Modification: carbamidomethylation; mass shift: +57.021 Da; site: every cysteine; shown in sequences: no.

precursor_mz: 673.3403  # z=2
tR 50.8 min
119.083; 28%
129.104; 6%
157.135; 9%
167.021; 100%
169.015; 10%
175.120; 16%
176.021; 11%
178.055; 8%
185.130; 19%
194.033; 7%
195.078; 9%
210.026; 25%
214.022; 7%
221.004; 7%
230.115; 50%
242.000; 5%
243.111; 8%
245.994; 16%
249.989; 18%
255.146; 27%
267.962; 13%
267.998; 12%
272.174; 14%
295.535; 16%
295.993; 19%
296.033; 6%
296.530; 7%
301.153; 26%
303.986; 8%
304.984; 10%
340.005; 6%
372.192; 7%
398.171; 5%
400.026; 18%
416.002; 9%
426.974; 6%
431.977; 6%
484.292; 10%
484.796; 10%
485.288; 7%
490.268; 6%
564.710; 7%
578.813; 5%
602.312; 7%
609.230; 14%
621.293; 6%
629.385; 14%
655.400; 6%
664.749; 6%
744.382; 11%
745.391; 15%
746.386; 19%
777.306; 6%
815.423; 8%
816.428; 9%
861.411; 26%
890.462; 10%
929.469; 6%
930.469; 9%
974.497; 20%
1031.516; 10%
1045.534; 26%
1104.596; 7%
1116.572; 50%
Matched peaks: 175.120 y1+ +R; 490.268 y4+ +SLD; 746.386 y6+ +QQ; 861.411 y7+ +D; 974.497 y8+ +L; 1045.534 y9+ +A; 1116.572 y10+ +A; 230.115 b2+ +TQ; 301.153 b3+ +A; 372.192 b4+ +A
Candidate: TQAALDQQSLDR
P(correct): 99%
Modifications: none
Chemical formula: C54H92N18O22
Precursor mass error: +2.0 ppm
Intensity explained: 27%
Backbone bonds with an ion: 7 of 11
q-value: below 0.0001
Precursor neutral mass: 1344.666 Da
Order not shown by the fragments: T1-Q2, S9-D11
Probably mixed in: LAETNAAAMAQPR [z=2] - 185.130 b2+; 272.174 y2+; 602.312 y5+; 744.382 y7+; 815.423 y8+; 929.469 y9+

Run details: Digestion was done with trypsin. The mass spectrometer used for acquisition was Q Exactive.